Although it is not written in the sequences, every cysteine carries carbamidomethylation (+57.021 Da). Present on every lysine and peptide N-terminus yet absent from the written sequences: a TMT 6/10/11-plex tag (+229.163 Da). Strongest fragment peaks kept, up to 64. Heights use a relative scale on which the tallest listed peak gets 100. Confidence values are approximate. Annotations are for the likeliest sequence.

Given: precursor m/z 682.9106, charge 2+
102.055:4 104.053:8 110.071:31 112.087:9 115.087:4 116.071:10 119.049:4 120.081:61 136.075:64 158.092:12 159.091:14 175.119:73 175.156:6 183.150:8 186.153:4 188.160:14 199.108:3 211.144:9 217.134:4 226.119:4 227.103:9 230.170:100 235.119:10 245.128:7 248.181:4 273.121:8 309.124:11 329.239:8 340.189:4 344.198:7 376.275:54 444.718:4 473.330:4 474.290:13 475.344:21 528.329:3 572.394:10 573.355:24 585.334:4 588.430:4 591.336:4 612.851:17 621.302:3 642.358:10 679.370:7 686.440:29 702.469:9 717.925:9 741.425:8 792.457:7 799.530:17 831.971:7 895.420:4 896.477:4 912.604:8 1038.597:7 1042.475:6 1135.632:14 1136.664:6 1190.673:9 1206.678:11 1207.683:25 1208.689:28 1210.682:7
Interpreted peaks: y1 at 175.12 | y5 at 679.37 | y5++ at 340.19 | y6 at 792.46 | y8 at 1038.60 | b2 at 474.29 | b3 at 573.36 | b4 at 686.44 | b5 at 799.53 | b6 at 912.60 | b8 at 1190.67 | y1-NH3 at 158.09 | y2-NH3 at 273.12 | immonium R-NH3 at 112.09 | immonium F at 120.08 | immonium Y at 136.08 | whole tag at 230.17
Likeliest peptide: PFVIILYDR (confidence 0.99)
Monoisotopic mass: 1363.8067 Da; Error: -0.0 ppm; Matched intensity: 50%; Backbone bonds with an ion: 7 of 8

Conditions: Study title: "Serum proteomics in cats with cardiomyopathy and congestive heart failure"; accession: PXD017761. The sample under study is from Felis catus. The protein sample was treated with trypsin for digestion. Measured on Q Exactive.